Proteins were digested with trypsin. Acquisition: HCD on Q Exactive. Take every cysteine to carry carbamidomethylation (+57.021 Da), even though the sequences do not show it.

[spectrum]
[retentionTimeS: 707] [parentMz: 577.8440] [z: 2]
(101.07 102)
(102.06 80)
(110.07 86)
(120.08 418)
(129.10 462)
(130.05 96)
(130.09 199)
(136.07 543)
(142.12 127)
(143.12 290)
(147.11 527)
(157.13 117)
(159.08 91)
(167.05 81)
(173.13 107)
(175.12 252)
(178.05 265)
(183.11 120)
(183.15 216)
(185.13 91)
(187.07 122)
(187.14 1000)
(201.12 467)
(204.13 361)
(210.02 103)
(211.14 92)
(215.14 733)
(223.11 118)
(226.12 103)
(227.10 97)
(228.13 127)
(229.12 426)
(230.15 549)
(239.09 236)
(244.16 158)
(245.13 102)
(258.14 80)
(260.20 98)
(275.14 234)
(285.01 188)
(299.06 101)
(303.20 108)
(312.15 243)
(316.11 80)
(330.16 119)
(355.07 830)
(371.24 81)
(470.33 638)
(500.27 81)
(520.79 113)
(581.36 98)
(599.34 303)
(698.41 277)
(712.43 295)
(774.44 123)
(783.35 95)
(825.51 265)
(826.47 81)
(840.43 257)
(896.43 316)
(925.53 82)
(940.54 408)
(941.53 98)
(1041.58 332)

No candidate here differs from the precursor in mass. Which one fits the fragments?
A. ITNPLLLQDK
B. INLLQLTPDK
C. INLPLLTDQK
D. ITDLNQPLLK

It is D, ITDLNQPLLK. Compare the matched b and y ions: 4 for A, 3 for B, 3 for C and 9 for D.

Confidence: high
Fragment ions: 101.07 -> imm Q, 129.10 -> y1-H2O, 130.09 -> y1-NH3, 147.11 -> y1, 187.14 -> a2, 215.14 -> b2, 260.20 -> y2, 312.15 -> b3-H2O, 330.16 -> b3, 470.33 -> y4, 581.36 -> y5-NH3, 712.43 -> y6, 825.51 -> y7, 940.54 -> y8, 1041.58 -> y9